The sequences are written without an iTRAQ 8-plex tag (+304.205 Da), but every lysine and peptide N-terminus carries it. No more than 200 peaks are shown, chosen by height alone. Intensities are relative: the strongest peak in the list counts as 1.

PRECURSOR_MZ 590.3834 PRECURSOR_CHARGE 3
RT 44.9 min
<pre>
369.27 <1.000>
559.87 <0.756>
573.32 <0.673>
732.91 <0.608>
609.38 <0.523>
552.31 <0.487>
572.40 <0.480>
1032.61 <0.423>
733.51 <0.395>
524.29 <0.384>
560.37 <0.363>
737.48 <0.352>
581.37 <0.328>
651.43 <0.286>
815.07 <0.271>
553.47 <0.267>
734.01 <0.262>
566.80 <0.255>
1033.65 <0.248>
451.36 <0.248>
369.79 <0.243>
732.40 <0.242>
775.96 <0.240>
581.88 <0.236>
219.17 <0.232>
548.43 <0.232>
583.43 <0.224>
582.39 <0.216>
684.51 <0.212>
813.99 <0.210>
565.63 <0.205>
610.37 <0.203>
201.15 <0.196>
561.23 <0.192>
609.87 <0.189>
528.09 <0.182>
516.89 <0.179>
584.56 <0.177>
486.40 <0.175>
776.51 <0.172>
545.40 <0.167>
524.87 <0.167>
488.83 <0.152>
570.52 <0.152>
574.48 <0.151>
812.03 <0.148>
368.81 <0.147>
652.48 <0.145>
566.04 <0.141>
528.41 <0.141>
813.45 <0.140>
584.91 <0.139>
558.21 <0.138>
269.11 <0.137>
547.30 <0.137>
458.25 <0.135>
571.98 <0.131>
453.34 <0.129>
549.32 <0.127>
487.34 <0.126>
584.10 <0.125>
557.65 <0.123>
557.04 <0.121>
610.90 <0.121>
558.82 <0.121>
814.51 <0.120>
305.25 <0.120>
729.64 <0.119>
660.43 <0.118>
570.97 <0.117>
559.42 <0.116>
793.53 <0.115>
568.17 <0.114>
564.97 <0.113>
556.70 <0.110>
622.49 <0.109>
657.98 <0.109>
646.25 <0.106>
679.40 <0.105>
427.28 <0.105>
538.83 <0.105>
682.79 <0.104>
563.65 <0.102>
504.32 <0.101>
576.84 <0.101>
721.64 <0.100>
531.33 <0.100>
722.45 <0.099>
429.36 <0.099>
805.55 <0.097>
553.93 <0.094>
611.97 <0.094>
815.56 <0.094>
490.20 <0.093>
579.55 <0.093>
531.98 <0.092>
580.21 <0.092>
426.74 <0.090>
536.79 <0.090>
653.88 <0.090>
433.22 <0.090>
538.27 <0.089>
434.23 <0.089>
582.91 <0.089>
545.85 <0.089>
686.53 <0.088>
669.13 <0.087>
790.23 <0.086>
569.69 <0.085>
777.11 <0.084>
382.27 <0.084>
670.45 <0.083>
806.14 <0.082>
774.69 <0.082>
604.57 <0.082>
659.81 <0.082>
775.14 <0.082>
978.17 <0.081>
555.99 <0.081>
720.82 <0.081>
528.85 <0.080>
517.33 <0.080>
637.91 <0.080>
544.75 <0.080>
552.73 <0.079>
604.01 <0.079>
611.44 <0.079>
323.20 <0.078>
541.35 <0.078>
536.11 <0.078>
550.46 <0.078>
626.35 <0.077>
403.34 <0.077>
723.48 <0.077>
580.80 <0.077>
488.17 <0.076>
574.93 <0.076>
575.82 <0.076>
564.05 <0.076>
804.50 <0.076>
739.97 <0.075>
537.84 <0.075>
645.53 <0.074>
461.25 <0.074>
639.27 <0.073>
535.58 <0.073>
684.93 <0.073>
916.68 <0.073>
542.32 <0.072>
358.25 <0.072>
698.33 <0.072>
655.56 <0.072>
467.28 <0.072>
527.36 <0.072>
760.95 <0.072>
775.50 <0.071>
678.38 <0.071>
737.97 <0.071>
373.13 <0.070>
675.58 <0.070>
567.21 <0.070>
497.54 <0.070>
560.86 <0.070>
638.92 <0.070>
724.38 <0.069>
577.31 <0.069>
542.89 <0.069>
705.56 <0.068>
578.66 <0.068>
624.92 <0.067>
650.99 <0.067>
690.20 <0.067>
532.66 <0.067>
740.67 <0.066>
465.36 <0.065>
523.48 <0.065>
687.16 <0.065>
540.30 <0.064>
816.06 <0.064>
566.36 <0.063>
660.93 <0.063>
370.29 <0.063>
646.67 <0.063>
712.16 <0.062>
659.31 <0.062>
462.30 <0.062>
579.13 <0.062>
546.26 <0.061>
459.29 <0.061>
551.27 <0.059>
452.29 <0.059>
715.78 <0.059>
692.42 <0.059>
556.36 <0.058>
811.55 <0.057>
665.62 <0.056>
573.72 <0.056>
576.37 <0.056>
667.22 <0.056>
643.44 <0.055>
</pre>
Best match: KPAAAAVTK
Conf.: almost certain
Elemental formula: C59[13C]21H141N20[15N]3O20; Calculated mass: 1768.1339 Da; Mass error: -3.1 ppm; Source protein: H1.2 linker histone, cluster member (H1f2, A0A0G2K654); Organism: Rattus norvegicus; Precursor neutral mass: 1768.128 Da
Ions assigned: b1^2 at 369.27; y1 at 451.36; y1 isotope at 452.29; b4^2 at 488.83; y8^2 at 516.89; b5^2 at 524.29; y2 at 552.31; b6^2 at 559.87; b7^2 at 609.38; y3 at 651.43; y3 isotope at 652.48; b1 at 737.48; y5 at 793.53; y8 at 1032.61; y8 isotope at 1033.65

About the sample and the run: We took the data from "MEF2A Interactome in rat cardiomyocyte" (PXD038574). The sample was sourced from Rattus norvegicus. Conditions of this sample: strain: Sprague Dawley; material: primary neonatal cardiomyocytes; treatment: anti-Flag immunoprecipitation; medium: DMEM/F12 with 10% fetal bovine serum; mixed conditions: 3 Flag-MEF2A transfected and 3 non-transfected control IPs. Enzymatic digestion was performed using trypsin. The measurements used Orbitrap Fusion as the mass spectrometer and CID for fragmentation. Expect fragment mass errors of up to 0.5 m/z.